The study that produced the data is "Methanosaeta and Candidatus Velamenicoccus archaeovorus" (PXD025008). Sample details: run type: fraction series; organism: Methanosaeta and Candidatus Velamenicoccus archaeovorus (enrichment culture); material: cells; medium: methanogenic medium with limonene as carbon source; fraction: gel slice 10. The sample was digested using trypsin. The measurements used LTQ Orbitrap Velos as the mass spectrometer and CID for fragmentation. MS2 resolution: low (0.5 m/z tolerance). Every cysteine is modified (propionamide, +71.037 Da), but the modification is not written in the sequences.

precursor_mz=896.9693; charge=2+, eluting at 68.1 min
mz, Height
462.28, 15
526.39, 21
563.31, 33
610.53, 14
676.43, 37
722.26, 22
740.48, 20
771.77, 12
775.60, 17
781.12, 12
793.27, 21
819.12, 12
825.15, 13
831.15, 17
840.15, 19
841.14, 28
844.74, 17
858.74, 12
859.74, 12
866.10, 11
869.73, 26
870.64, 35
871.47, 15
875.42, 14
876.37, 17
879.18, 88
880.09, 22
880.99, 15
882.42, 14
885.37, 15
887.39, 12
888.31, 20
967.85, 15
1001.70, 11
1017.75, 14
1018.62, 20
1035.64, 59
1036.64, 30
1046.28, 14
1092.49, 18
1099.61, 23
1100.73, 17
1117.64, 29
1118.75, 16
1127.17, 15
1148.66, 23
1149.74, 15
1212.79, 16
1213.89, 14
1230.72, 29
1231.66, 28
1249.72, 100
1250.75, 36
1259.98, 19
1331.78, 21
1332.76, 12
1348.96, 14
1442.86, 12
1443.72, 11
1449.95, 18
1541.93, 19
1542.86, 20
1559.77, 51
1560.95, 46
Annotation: 462.28 y4 | 563.31 y5 | 676.43 y6 | 775.60 y7 | 1035.64 y9 | 1148.66 y10 | 1249.72 y11 | 1449.95 y13 | 840.15 y15 2+ | 887.39 b8 | 1018.62 b9 | 1117.64 b10 | 1230.72 b11 | 1559.77 b14 | 526.39 b5-H2O | 740.48 b7-H2O | 1099.61 b10-H2O | 1442.86 b13-H2O | 1541.93 b14-H2O | 1542.86 b14-NH3 | 1331.78 b12 or y12-NH3 | 888.31 precursor-H2O 2+ | 1036.64 y9 isotope | 1100.73 b10-H2O isotope | 1118.75 b10 isotope | 1149.74 y10 isotope | 1250.75 y11 isotope | 1560.95 b14 isotope
Putative peptide: NTQTVTIEMVLTEVKS (very strong)
Modifications: none
Chemical formula: C76H133N19O28S
Calculated mass: 1791.9288 Da
Error: -2.7 ppm
Matched intensity: 54%
Bond coverage: 11 of 15
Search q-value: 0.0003
Measured neutral mass: 1791.924 Da